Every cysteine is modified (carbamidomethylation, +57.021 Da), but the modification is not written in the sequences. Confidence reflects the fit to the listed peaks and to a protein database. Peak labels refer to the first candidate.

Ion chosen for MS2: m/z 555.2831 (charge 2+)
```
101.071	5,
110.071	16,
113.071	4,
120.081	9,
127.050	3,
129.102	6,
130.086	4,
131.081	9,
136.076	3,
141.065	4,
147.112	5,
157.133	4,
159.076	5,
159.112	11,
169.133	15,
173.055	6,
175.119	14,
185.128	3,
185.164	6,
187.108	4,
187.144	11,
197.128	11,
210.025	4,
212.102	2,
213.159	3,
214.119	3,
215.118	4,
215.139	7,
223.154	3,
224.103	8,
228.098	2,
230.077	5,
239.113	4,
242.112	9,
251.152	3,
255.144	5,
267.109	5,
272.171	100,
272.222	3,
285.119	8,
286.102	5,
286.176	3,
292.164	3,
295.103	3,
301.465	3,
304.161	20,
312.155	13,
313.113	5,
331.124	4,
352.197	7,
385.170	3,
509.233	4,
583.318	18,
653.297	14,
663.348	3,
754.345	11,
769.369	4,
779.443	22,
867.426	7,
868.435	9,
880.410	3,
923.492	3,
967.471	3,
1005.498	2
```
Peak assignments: {"y1 +R": 175.119, "y2 +P": 272.171, "y5 +PVD": 583.318, "y5^2": 292.164, "y7 +PV": 779.443, "b2 +GD": 173.055, "b3 +G": 230.077, "b4 +T": 331.124, "y2-NH3": 255.144, "b4-H2O": 313.113, "b6-H2O": 509.233, "internal PVD": 312.155}
Peptide: GDGTPVPVDPR [99%]
Modified residues: none; Chemical formula: C47H76N14O17; Monoisotopic mass: 1108.5513 Da; Precursor mass error: +0.3 ppm; Explained intensity: 39%; Bond coverage: 6 of 10; Observed mass: 1108.552 Da; Order taken from the database: G1-D2, P5-V6, P7-D9

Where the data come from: This one is from Sus scrofa domesticus. Digestion of the proteins employed trypsin. Fragmentation: HCD; instrument: Q Exactive HF.